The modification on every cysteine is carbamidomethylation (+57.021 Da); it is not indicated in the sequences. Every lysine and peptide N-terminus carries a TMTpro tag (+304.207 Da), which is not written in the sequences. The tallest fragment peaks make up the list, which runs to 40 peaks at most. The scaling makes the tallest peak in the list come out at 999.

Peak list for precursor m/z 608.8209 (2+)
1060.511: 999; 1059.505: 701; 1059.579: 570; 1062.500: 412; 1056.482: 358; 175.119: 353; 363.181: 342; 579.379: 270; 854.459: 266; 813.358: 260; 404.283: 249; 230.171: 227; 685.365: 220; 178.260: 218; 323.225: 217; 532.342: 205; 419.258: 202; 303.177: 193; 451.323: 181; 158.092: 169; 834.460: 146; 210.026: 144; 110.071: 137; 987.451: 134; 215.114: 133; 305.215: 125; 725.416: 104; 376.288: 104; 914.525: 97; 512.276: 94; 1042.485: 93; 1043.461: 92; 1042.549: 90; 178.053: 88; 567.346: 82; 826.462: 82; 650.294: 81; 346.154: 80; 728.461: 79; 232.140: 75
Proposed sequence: VYTGEMGR
Match probability: 99%
Mods: only the fixed ones; Theoretical neutral mass: 1215.6242 Da; Precursor error: +2.5 ppm; Intensity explained: 29%; Bond coverage: 6 of 7; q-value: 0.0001; Organism: Mus musculus; Measured neutral mass: 1215.627 Da
Explained peaks:
1060.511: 999 = none; 1059.505: 701 = none; 1059.579: 570 = none; 1062.500: 412 = none; 1056.482: 358 = none; 175.119: 353 = y1+; 363.181: 342 = y3+; 579.379: 270 = none; 854.459: 266 = b5+; 813.358: 260 = y7+; 404.283: 249 = b1+; 230.171: 227 = none; 685.365: 220 = none; 178.260: 218 = none; 323.225: 217 = none; 532.342: 205 = none; 419.258: 202 = none; 303.177: 193 = none; 451.323: 181 = none; 158.092: 169 = y1-NH3+; 834.460: 146 = none; 210.026: 144 = none; 110.071: 137 = none; 987.451: 134 = none; 215.114: 133 = y2-NH3+; 305.215: 125 = whole tag; 725.416: 104 = b4+; 376.288: 104 = a1+; 914.525: 97 = none; 512.276: 94 = none; 1042.485: 93 = none; 1043.461: 92 = none; 1042.549: 90 = none; 178.053: 88 = none; 567.346: 82 = b2+; 826.462: 82 = a5+; 650.294: 81 = y6+; 346.154: 80 = y3-NH3+; 728.461: 79 = none; 232.140: 75 = y2+
Probable co-eluting peptide: NLPVGEAGR/2 at m/z 608.85, with 303.177 = y3+, 532.342 = b2+, 685.365 = y7+, 728.461 = b4+, 914.525 = b6+

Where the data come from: The sample material stems from Mus musculus. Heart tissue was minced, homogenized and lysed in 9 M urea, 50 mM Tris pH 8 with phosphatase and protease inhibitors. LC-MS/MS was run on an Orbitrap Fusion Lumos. Protease used: trypsin. Instrument = Orbitrap Fusion Lumos; fragmentation = HCD.